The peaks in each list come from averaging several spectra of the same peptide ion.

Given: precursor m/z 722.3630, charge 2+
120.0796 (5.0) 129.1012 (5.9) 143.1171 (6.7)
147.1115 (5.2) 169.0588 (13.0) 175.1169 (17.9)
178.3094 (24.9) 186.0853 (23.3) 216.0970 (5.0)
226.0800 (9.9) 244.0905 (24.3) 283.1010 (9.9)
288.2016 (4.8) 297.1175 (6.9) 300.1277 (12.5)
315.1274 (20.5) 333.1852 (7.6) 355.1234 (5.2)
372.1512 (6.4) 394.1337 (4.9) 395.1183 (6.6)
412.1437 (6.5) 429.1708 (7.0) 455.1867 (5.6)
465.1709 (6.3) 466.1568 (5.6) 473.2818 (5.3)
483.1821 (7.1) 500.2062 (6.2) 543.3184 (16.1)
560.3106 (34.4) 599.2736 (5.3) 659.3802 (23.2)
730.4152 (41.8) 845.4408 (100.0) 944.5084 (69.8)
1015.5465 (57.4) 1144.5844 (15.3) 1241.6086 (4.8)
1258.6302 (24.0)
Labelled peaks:
* 175.1169 = y1
* 288.2016 = y2
* 473.2818 = y4
* 560.3106 = y5
* 659.3802 = y6
* 730.4152 = y7
* 845.4408 = y8
* 944.5084 = y9
* 1015.5465 = y10
* 1144.5844 = y11
* 1258.6302 = y12
* 186.0853 = b2
* 300.1277 = b3
* 429.1708 = b4
* 500.2062 = b5
* 599.2736 = b6
* 1241.6086 = y12-NH3
* 169.0588 = b2-NH3
* 283.1010 = b3-NH3
* 412.1437 = b4-NH3
* 483.1821 = b5-NH3
* 216.0970 = int(NE-CO)
* 226.0800 = int(NE-H2O)
* 244.0905 = int(NE)
* 297.1175 = int(NEA-H2O)
* 315.1274 = int(NEA)
* 372.1512 = int(QNE)
ID: GQNEAVDAVSNAIR - 0.99
Modified residues: none
Chemical formula: C58H98N20O23
Share of listed intensity explained: 84%
Backbone bonds with an ion: 11 of 13
Organism: Escherichia coli
Residues the ladder does not order: G1-Q2, N11-A12

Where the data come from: Source species: Escherichia coli. Fragmentation was carried out by HCD.